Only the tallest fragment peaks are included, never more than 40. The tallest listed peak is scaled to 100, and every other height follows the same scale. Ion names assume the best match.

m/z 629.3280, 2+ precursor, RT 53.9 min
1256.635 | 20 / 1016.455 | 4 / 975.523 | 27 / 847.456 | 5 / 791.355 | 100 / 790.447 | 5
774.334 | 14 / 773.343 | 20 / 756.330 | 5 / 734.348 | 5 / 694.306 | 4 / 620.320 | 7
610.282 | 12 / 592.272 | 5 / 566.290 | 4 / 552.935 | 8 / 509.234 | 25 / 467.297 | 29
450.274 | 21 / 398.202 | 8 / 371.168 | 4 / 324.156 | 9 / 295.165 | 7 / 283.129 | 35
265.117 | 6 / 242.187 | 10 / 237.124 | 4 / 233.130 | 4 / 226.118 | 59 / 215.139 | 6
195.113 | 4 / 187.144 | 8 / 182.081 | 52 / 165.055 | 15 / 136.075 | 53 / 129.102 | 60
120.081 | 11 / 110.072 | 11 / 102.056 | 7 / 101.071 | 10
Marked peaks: 182.08 [y(1) +Y], 283.13 [y(2) +T], 694.31 [y(6)], 791.36 [y(7) +P], 1016.46 [y(9) +PQ], 242.19 [b(2) +KL], 467.30 [b(4) +PQ], 790.45 [b(7) +PPE], 847.46 [b(8) +G], 975.52 [b(9) +Q], 265.12 [y(2)-H2O], 773.34 [y(7)-H2O], 774.33 [y(7)-NH3], 450.27 [b(4)-NH3], 620.32 [p-H2O²⁺], 195.11 [internal PP], 226.12 [internal PQ], 324.16 [internal PPE], 509.23 [internal PPEGQ], 610.28 [internal PPEGQT], 101.07 [imm(Q)], 102.06 [imm(E)], 136.08 [imm(Y)]
Leading candidate: KLPQPPEGQTY
Reliability: 99%
Mods: none; Formula: C57H88N14O18; Mass error: +1.1 ppm; Protein match: Ubiquitin-conjugating enzyme E2 variant 2 (UBE2V2, Q15819); Organism: Homo sapiens

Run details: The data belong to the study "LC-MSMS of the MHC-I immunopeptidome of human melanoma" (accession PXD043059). The sample originates from Homo sapiens. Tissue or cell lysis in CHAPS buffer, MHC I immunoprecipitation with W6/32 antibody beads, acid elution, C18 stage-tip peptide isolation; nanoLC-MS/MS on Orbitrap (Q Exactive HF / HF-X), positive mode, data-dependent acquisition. Experimental condition: extract: MHC class I immunoprecipitated peptides. Peptides analyzed as is, no protease digest.